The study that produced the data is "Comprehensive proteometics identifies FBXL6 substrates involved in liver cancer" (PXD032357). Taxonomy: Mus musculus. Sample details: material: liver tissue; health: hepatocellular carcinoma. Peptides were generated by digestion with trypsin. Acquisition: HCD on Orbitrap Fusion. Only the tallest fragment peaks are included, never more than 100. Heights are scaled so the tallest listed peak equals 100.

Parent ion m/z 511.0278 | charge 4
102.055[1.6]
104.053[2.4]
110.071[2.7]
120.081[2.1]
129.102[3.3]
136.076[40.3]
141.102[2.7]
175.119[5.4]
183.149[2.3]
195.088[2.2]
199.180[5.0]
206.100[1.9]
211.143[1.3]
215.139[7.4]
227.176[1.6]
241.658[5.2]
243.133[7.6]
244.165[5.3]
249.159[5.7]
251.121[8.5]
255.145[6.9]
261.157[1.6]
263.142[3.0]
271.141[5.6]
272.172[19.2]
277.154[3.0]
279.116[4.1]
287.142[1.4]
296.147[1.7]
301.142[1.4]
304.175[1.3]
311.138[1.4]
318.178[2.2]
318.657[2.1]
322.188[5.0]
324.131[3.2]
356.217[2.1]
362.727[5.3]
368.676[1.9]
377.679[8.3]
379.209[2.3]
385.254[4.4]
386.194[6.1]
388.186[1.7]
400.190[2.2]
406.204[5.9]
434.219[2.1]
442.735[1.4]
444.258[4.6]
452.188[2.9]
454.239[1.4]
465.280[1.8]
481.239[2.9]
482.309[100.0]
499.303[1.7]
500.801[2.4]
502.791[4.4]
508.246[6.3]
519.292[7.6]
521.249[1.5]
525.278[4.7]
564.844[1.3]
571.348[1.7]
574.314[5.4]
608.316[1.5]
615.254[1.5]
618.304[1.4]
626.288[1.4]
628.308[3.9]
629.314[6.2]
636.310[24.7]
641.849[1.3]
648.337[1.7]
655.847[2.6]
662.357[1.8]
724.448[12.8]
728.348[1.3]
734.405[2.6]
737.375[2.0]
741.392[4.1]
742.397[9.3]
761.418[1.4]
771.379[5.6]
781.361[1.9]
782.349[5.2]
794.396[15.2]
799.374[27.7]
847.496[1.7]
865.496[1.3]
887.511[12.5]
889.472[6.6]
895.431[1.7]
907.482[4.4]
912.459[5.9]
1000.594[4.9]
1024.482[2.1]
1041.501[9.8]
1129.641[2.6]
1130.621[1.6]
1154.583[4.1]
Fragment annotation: 175.12: y1 +R | 272.17: y2 +P | 385.25: y3 +L | 482.31: y4 +P | 241.66: y4++ | 724.45: y5 +K(+114.04) | 362.73: y5++ | 887.51: y6 +Y | 444.26: y6++ | 1000.59: y7 +L | 500.80: y7++ | 1129.64: y8 +E | 322.19: b3 +ALH | 379.21: b4 +G | 508.25: b5 +E | 636.31: b6 +Q | 318.66: b6++ | 799.37: b7 +Y | 400.19: b7++ | 912.46: b8 +L | 1041.50: b9 +E | 521.25: b9++ | 1154.58: b10 +L | 255.15: y2-NH3 | 465.28: y4-NH3 | 304.18: b3-H2O | 618.30: b6-H2O | 781.36: b7-H2O | 782.35: b7-NH3 | 895.43: b8-NH3 | 1024.48: b9-NH3 | 608.32: a6 | 771.38: a7 | 183.15: internal-PL-CO | 195.09: internal-HG | 211.14: internal-PL | 215.14: internal-LE-CO | 243.13: internal-LE | 249.16: internal-YL-CO | 277.15: internal-YL | 324.13: internal-HGE | 356.22: internal-LEL | 452.19: internal-HGEQ | 519.29: internal-LYK(+114.04) | 648.34: internal-ELYK(+114.04) | 102.06: E immonium | 110.07: H immonium | 136.08: Y immonium
Best candidate: ALHGEQYLELYK(+114.04)PLPR - 99%
PTMs: a diglycine remnant of ubiquitin on K12
Molecular formula: C94H145N25O26
Theoretical neutral mass: 2040.0793 Da
Precursor error: +1.4 ppm
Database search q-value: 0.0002
Source protein: Peroxisomal multifunctional enzyme type 2 (Hsd17b4, P51660)
Taxon: Mus musculus
Observed mass: 2040.082 Da